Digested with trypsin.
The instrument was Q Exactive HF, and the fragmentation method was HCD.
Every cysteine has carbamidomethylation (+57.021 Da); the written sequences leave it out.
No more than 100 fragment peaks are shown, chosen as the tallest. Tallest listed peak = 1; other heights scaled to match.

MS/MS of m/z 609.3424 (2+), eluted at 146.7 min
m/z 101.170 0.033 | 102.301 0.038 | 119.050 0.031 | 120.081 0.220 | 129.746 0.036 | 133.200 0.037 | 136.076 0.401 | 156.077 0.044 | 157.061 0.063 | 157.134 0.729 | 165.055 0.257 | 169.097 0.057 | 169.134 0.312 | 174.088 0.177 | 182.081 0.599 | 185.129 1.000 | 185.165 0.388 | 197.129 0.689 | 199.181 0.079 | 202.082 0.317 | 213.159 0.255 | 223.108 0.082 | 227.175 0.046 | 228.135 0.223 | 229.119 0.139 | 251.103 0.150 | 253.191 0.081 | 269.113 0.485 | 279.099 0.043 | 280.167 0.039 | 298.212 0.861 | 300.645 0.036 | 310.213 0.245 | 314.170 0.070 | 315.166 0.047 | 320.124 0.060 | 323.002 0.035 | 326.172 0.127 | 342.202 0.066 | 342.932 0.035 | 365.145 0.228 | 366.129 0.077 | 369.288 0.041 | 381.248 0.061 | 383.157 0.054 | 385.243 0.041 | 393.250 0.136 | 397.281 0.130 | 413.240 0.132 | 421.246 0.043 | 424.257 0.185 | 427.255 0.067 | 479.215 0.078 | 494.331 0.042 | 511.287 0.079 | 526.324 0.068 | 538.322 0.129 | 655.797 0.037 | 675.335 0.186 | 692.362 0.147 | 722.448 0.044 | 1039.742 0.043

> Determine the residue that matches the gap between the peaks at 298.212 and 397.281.
Observed 99.069, residue mass 99.068, matched to valine (V).

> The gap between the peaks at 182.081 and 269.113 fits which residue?
Observed 87.032, residue mass 87.032, matched to serine (S).

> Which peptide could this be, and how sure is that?
ALLVEPVINSY
Reliability: 99%

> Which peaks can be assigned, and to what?
136.076 imm. Y, 157.134 a2, 169.134 int PV-CO, 174.088 int NS-CO, 182.081 y1, 185.129 b2, 185.165 int LV-CO, 197.129 int PV, 199.181 int LL-CO, 202.082 int NS, 213.159 int LV, 227.175 int LL, 228.135 int IN, 229.119 int VE, 251.103 y2-H2O, 269.113 y2, 298.212 b3, 310.213 int PVI, 315.166 int INS, 326.172 int VEP, 342.202 int LVE, 365.145 y3-H2O, 366.129 y3-NH3, 369.288 a4, 383.157 y3, 397.281 b4, 424.257 int PVIN, 479.215 y4-NH3, 511.287 int PVINS, 526.324 b5, 675.335 y6-NH3, 692.362 y6, 722.448 b7

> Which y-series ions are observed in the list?
y1, y2, y3 and y6.

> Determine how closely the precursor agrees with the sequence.
Calculation gives m/z 609.3424, hence an error of -0.1 ppm.